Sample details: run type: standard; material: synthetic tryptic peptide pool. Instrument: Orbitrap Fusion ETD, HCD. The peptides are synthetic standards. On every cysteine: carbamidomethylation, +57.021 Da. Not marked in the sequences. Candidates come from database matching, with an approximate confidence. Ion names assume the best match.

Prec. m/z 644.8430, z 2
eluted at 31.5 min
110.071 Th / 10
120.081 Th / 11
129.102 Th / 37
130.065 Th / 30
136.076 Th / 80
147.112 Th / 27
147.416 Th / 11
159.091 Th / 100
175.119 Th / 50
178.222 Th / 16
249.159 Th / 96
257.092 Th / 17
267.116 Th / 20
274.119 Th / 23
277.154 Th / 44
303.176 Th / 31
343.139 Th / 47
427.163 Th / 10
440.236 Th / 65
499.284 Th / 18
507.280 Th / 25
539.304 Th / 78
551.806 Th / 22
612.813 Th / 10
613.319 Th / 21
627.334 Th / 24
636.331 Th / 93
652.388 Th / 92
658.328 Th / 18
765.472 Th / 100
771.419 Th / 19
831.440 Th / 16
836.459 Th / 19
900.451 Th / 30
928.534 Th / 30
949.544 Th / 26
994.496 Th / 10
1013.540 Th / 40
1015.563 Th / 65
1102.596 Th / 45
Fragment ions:
H immonium	110.07
Y immonium	136.08
W immonium	159.09
y1	175.12
b2	274.12
y2	303.18
b3-H2O	343.14
y3	440.24
y8-H2O++	499.28
y4	539.30
y9++	551.81
prec-NH3++	636.33
y5	652.39
y6	765.47
b7-H2O	831.44
y7	928.53
y8	1015.56
y9	1102.60
Candidate: WSSYLLVHQR 0.99
PTMs: none; Elemental formula: C60H89N17O15; Backbone bonds with an ion: 9 of 9
Probable co-eluting peptide: YIIELNHM[Oxidation]IK, charge 2, m/z 645.35; its peaks: y1 147.11, b2 277.15, y5 658.33, y6 771.42, y7 900.45, y8 1013.54